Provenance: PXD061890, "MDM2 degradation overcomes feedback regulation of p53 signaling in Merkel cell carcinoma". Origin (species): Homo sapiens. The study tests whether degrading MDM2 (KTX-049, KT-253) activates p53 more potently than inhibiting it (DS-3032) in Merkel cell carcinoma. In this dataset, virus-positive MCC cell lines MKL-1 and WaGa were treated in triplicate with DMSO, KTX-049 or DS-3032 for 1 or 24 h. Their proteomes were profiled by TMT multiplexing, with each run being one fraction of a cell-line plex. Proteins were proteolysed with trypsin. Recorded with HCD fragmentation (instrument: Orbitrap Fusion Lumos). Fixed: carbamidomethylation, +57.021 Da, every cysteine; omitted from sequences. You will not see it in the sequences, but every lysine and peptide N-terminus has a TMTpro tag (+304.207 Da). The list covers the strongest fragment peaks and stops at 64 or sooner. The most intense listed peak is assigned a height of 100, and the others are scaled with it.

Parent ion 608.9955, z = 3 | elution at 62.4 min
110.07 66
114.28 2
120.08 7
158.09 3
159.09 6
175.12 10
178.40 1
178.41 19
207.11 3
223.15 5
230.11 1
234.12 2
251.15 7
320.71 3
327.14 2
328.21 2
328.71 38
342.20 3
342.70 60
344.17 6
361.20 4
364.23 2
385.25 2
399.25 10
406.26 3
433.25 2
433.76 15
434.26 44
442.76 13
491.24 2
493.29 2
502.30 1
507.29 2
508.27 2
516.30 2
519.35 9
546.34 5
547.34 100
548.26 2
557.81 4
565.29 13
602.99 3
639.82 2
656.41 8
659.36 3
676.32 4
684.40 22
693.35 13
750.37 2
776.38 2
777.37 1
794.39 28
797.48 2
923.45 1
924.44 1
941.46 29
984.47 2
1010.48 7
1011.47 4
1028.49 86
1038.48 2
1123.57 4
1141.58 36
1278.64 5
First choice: ELHLSFTQGFWR, almost certain
Monoisotopic mass: 1823.9643 Da | Precursor mass error: +0.2 ppm | Share of listed intensity explained: 88% | Bond coverage: 11 of 11 | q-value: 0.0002 | From protein: GPI-anchor transamidase component PIGT (PIGT, Q969N2) | Protein's organism: Homo sapiens | Residues the ladder does not order: none
Peak identities:
175.12: y1
361.20: y2
508.27: y3
565.29: y4
693.35: y5
794.39: y6
941.46: y7
1028.49: y8
1141.58: y9
1278.64: y10
639.82: y10 2+
434.26: b1
547.34: b2
684.40: b3
342.70: b3 2+
797.48: b4
399.25: b4 2+
442.76: b5 2+
516.30: b6 2+
659.36: b9 2+
158.09: y1-NH3
344.17: y2-NH3
491.24: y3-NH3
548.26: y4-NH3
676.32: y5-NH3
776.38: y6-H2O
777.37: y6-NH3
923.45: y7-H2O
924.44: y7-NH3
1010.48: y8-H2O
1011.47: y8-NH3
1123.57: y9-H2O
433.76: b5-H2O 2+
507.29: b6-H2O 2+
557.81: b7-H2O 2+
406.26: a1
519.35: a2
656.41: a3
602.99: prec-H2O 3+
223.15: internal LH-CO
230.11: internal TQ
251.15: internal LH
364.23: internal LHL
110.07: imm(H)
120.08: imm(F)
159.09: imm(W)